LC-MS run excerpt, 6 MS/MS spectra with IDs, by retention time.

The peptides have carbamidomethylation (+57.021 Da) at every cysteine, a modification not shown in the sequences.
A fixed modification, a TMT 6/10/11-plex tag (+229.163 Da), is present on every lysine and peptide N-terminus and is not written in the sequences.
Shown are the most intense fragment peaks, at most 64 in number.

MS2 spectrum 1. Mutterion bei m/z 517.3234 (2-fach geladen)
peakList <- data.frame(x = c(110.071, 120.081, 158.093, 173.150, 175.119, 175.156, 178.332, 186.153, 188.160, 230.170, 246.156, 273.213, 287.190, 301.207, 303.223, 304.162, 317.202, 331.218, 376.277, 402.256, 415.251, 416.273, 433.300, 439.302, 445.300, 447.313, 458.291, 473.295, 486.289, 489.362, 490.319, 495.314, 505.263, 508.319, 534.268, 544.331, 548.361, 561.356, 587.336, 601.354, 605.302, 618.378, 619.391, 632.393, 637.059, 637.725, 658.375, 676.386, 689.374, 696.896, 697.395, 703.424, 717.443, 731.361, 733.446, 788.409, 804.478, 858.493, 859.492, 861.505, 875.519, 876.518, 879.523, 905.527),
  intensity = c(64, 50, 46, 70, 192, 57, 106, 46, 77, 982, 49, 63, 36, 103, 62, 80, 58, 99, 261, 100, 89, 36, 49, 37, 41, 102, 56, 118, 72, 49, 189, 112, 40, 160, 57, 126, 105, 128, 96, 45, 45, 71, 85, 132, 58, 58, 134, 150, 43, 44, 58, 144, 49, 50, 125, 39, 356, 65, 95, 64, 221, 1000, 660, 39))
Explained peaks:
376.28 y1 +K
433.30 y2 +G
490.32 y3 +G
561.36 y4 +A
632.39 y5 +A
703.42 y6 +A
331.22 b1 +T
402.26 b2 +A
473.30 b3 +A
544.33 b4 +A
601.35 b5 +G
658.38 b6 +G
416.27 y2-NH3
303.22 a1
445.30 a3
508.32 p-H2O(2+)
230.17 whole tag
ID: TAAAGGK
Confidence: confident, 99%

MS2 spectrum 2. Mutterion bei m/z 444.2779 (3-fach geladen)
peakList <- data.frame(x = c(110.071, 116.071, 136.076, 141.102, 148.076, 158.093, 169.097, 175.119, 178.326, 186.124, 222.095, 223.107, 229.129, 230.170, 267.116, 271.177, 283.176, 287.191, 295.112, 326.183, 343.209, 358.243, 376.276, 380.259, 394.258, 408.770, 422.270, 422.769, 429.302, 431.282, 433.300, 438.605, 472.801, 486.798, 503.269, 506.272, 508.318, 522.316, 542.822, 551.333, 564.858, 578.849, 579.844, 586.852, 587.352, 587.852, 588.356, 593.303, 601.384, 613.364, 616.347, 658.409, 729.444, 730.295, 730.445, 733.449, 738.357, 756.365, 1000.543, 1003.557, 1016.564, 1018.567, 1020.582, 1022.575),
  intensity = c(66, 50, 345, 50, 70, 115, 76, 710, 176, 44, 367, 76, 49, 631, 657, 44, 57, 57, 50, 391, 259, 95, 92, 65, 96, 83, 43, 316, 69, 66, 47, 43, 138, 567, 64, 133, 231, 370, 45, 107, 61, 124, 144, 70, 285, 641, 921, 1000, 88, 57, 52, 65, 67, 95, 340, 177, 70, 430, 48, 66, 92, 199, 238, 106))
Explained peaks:
175.12 y1 +R
616.35 y5
422.77 b3(2+) +QKE
486.80 b4(2+) +Q
522.32 b5(2+) +A
158.09 y1-NH3
271.18 y2-NH3
438.61 p-NH3(3+)
230.17 whole tag
ID: QKEQALR
Confidence: fairly confident, 95%

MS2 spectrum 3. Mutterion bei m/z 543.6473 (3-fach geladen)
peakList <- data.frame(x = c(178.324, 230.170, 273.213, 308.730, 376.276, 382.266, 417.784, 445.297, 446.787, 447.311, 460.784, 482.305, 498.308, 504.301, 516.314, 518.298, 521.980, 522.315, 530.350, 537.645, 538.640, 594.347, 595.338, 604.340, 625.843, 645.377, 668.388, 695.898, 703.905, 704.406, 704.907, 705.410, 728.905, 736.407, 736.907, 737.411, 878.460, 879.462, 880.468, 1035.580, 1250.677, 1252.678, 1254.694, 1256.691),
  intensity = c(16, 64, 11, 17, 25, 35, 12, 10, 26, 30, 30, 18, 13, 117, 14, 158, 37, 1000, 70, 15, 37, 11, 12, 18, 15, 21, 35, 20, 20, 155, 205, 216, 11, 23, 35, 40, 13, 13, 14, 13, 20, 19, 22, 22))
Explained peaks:
376.28 y1 +K
447.31 y2 +A
594.35 y3 +M[Oxidation]
460.78 b4(2+)
1035.58 b5 +D
518.30 b5(2+)
530.35 y3-CH4SO
645.38 y4-CH4SO
522.32 p-CH4SO(3+)
537.65 p-H2O(3+)
230.17 whole tag
ID: GKFEDM[Oxidation]AK
Confidence: fairly confident, 90%

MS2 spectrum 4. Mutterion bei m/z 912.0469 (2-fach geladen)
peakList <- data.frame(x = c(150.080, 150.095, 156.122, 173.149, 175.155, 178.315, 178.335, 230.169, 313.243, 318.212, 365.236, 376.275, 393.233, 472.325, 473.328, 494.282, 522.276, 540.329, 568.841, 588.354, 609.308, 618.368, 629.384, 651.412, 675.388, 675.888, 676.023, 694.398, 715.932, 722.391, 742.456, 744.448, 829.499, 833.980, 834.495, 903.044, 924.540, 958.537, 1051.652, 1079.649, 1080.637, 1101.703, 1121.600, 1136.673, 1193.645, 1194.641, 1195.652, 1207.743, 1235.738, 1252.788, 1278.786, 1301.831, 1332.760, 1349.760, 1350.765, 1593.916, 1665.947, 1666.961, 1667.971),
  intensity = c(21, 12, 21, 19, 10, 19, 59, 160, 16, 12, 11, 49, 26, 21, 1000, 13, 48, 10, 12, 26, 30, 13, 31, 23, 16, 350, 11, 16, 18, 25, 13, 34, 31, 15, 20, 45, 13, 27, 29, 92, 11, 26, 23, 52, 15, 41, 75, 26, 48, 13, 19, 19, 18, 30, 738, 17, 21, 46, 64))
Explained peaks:
376.28 y1 +K
473.33 y2 +P
588.35 y3 +D
744.45 y5 +GV
1101.70 y6 +K
651.41 y8(2+) +SL
715.93 y9(2+) +E
393.23 b1 +Y
522.28 b2 +E
609.31 b3 +S
722.39 b4 +L
1079.65 b5 +K
540.33 b5(2+)
1136.67 b6 +G
568.84 b6(2+)
1235.74 b7 +V
618.37 b7(2+)
1350.77 b8 +D
675.89 b8(2+)
1332.76 b8-H2O
365.24 a1
494.28 a2
694.40 a4
1051.65 a5
1207.74 a7
903.04 p-H2O(2+)
629.38 internal KGVD
230.17 whole tag
ID: YESLKGVDPK
Confidence: confident, 99%

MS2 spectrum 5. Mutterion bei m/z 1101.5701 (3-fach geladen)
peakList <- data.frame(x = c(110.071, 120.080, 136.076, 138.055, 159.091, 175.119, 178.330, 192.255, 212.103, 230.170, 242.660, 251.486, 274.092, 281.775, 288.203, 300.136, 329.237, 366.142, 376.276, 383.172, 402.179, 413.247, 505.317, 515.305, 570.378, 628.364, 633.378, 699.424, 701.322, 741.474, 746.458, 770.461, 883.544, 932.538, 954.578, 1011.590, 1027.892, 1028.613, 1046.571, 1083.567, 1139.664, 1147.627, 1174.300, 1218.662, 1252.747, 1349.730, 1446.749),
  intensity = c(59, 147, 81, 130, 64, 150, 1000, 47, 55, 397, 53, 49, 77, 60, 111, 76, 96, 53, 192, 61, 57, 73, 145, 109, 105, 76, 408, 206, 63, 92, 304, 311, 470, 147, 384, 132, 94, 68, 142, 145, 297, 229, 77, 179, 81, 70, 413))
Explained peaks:
376.28 y1 +K
505.32 y2 +E
633.38 y3 +Q
746.46 y4 +I
932.54 y5 +W
1046.57 y6 +N
1147.63 y7 +T
1218.66 y8 +A
1349.73 y9 +M
1446.75 y10 +P
329.24 b1 +V
570.38 b3 +LQ
699.42 b4 +E
770.46 b5 +A
883.54 b6 +L
954.58 b7 +A
1011.59 b8 +G
1139.66 b9 +Q
1252.75 b10 +L
300.14 internal PMA
159.09 immonium W
230.17 whole tag
ID: VLQEALAGQLDSNCQPMATNWIQEK
Confidence: confident, 99%

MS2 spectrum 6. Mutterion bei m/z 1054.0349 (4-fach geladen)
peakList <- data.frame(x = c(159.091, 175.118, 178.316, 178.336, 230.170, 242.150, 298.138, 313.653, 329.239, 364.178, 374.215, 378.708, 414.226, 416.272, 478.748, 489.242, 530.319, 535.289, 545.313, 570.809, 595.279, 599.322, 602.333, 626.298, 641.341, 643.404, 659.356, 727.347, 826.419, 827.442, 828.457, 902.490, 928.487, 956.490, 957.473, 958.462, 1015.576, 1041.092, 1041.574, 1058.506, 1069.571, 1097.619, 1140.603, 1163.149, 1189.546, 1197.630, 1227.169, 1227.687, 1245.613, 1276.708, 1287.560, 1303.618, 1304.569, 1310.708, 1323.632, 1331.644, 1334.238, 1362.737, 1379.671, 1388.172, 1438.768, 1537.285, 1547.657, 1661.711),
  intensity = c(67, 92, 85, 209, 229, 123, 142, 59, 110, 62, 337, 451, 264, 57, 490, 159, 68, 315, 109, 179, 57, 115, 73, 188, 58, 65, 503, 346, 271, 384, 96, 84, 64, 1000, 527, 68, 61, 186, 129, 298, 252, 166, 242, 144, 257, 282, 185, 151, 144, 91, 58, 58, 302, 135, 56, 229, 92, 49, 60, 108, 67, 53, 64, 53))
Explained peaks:
175.12 y1 +R
374.22 y3 +QA
489.24 y4 +D
626.30 y5 +H
313.65 y5(2+)
727.35 y6 +T
364.18 y6(2+)
826.42 y7 +V
1058.51 y9 +TM
1189.55 y10 +M
595.28 y10(2+)
1304.57 y11 +D
1547.66 y13 +GW
1661.71 y14 +N
1245.61 y19(2+)
1331.64 y21(2+) +GD
1388.17 y22(2+) +I
1537.29 y25(2+) +GLQ
329.24 b1 +V
416.27 b2 +S
545.31 b3 +E
602.33 b4 +G
659.36 b5 +G
827.44 b7 +PA
956.49 b8 +E
1069.57 b9 +I
1140.60 b10 +A
1197.63 b11 +G
1310.71 b12 +L
1438.77 b13 +Q
1041.09 b17(2+)
1097.62 b18(2+) +I
1163.15 b19(2+) +M
1227.17 b20(2+) +Q
1276.71 b21(2+) +V
1287.56 y11-NH3
1379.67 y22-NH3(2+)
641.34 b5-H2O
928.49 a8
1041.57 a9
242.15 internal LQ
298.14 internal PAE
159.09 immonium W
230.17 whole tag
ID: VSEGGPAEIAGLQIGDKIMQVNGWDMTMVTHDQAR
Confidence: confident, 99%

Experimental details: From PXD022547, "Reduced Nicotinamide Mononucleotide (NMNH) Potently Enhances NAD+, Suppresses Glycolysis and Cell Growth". Species: Homo sapiens. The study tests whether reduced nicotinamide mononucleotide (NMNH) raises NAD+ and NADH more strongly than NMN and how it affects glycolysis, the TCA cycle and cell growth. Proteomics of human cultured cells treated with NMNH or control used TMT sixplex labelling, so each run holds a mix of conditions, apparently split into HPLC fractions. Recorded for this sample: material: cultured cells. Protein cleavage by trypsin. Spectra were recorded on Orbitrap Fusion Lumos using HCD fragmentation.